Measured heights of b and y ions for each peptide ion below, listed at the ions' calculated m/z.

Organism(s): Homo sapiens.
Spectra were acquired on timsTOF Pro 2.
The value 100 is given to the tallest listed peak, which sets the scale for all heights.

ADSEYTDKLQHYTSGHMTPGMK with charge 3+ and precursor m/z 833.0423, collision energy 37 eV
401.1909;41% y7++,
432.2275;50% y4,
512.2351;31% b9++,
523.7415;54% y10++,
533.2752;20% y5,
644.7938;33% b11++,
673.8026;9% y12++,
858.3961;50% y8,
915.9349;24% y16++,
966.4587;37% y17++,
1046.4757;10% y10,
1047.9905;100% y18++,
1156.0277;58% y20++,
1176.0070;9% b21++,
1209.5391;9% y11

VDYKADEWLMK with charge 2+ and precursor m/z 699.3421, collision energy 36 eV
147.1128;16% y1,
215.1026;3% b2,
278.1533;47% y2,
378.1660;38% b3,
391.2374;74% y3,
506.2609;24% b4,
577.2980;40% b5,
577.3167;86% y4,
692.3250;40% b6,
706.3593;46% y5,
821.3676;41% b7,
821.3862;59% y6,
892.4233;100% y7,
1007.4469;21% b8,
1020.5182;7% y8,
1120.5310;17% b9,
1183.5817;19% y9,
1251.5714;3% b10,
1298.6085;15% y10

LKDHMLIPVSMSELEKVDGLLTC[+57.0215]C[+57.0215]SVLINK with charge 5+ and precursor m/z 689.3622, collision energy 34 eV
374.2398;60% y3,
426.2440;100% b7++,
487.3239;56% y4,
633.3409;33% b11++,
673.4243;55% y6,
676.8569;83% b12++,
738.3967;11% b6,
796.4128;11% y14++,
833.4550;32% y7,
851.4808;74% b7,
862.4415;66% b15++,
993.4856;49% y8,
1134.6340;26% b10

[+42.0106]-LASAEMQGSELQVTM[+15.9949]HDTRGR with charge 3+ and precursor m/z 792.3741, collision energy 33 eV
371.1912;100% y6++,
665.3383;90% y11++,
729.8596;76% y12++,
741.3751;78% y6,
773.3498;36% b7,
773.3755;12% y13++,
830.3713;87% b8,
994.4404;64% b18++,
1046.4459;12% b10,
1287.5885;54% b12

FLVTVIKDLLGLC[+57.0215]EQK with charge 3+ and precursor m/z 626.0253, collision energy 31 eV
261.1598;100% b2,
658.8658;24% y11++,
734.3502;32% y6,
758.9238;39% y13++,
865.4815;33% b15++,
960.5183;31% y8,
1075.5452;46% y9,
1203.6401;14% y10,
1316.7242;29% y11